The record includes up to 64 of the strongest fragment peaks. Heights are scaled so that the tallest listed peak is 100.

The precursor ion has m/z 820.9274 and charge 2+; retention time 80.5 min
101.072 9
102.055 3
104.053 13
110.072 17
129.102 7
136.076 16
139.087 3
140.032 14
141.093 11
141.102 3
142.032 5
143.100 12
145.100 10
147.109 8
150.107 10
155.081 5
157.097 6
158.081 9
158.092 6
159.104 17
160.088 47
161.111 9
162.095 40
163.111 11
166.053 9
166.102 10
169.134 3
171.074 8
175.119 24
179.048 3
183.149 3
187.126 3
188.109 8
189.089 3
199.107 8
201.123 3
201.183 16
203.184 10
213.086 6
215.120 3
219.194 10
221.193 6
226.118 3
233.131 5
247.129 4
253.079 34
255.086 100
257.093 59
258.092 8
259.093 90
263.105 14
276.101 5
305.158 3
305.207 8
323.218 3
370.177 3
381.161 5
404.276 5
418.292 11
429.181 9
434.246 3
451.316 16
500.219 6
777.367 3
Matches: no peptide assigned

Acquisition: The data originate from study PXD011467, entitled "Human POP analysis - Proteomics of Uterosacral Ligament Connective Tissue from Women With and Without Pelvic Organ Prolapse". Source organism: Homo sapiens. Sample details: material: uterosacral ligament connective tissue. The proteins underwent trypsin digestion. Instrument used: Q Exactive.